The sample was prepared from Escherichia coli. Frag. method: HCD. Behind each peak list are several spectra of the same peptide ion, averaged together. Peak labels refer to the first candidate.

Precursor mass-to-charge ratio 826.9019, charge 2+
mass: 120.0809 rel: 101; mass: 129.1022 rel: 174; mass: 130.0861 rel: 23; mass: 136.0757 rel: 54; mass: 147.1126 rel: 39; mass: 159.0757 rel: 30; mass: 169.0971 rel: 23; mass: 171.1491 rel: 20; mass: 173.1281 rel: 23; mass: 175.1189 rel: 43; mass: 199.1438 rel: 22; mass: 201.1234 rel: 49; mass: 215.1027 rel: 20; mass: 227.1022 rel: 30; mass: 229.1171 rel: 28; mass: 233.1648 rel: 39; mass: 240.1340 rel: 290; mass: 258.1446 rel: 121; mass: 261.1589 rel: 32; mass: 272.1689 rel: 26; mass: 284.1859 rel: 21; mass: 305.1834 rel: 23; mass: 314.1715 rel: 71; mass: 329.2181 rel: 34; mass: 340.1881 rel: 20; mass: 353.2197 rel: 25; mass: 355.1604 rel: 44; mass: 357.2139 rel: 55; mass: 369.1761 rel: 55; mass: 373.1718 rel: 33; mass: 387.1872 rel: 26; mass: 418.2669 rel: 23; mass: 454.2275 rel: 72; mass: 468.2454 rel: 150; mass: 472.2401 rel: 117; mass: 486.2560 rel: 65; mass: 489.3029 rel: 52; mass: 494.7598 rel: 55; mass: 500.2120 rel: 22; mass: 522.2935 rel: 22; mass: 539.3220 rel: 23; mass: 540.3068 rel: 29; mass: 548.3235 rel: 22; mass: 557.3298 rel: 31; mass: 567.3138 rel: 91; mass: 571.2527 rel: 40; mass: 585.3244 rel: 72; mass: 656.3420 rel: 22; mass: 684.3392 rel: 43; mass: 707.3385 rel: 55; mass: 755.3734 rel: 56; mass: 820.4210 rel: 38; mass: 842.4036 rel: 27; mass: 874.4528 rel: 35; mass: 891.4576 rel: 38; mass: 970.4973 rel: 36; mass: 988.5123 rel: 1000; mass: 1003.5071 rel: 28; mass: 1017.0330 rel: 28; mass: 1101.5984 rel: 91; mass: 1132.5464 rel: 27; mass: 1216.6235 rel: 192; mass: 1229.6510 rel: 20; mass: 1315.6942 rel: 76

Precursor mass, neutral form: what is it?
1651.789 Da, i.e. (m/z − 1.00728) × 2.

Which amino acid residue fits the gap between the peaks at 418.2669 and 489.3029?
The difference is 71.0360, which corresponds to alanine (A), residue mass 71.0371.

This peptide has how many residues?
It has 16 residues.

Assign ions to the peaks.
y1-H2O 129.1022 | y1-NH3 130.0861 | y1 147.1126 | b2 159.0757 | b3-H2O 240.1340 | b3 258.1446 | y3 305.1834 | VVD internal 314.1715 | a4 329.2181 | b4 357.2139 | y4 418.2669 | b5-H2O 454.2275 | b5 472.2401 | y5 489.3029 | a6 557.3298 | b6-H2O 567.3138 | b6 585.3244

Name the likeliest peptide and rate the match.
GTVVDIPALC(ph)DALASK 99%